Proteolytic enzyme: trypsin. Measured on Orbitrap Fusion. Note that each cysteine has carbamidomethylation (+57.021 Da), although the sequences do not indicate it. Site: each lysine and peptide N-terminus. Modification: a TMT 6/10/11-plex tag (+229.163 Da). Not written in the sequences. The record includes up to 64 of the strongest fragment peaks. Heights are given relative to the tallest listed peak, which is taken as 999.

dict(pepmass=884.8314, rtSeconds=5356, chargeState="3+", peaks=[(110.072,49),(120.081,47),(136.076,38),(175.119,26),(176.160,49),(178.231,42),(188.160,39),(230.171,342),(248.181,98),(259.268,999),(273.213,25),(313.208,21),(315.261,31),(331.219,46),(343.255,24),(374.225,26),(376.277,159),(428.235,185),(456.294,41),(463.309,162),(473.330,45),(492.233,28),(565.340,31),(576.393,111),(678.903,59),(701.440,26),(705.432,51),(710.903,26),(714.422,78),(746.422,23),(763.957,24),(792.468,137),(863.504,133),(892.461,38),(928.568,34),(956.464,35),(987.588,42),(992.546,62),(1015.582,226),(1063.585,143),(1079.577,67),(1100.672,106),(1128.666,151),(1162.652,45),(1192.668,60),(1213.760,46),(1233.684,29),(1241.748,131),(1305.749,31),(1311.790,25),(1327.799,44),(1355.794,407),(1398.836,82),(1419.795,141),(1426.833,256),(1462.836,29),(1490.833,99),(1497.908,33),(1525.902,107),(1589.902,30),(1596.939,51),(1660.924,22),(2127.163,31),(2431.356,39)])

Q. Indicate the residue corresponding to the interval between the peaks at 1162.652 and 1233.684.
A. The interval measures 71.032 and matches alanine (A), residue mass 71.037.

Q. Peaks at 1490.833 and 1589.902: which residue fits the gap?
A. The difference is 99.069, which corresponds to valine (V), residue mass 99.068.

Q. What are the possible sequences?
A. M(+15.99)N(+0.98)KTELINAVAEASELSK
ID confidence: 0.99

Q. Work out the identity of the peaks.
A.
376.277 → y1
463.309 → y2
576.393 → y3
705.432 → y4
792.468 → y5
863.504 → y6
992.546 → y7
1063.585 → y8
1162.652 → y9
1233.684 → y10
492.233 → b2
1079.577 → b5
1192.668 → b6
1305.749 → b7
1419.795 → b8
1490.833 → b9
1589.902 → b10
1660.924 → b11
428.235 → b2-CH4SO
1015.582 → b5-CH4SO
1128.666 → b6-CH4SO
1241.748 → b7-CH4SO
1355.794 → b8-CH4SO
1426.833 → b9-CH4SO
1525.902 → b10-CH4SO
1596.939 → b11-CH4SO
1462.836 → a9
701.440 → int(KTEL)
230.171 → tag ion

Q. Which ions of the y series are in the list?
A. y1, y2, y3, y4, y5, y6, y7, y8, y9 and y10.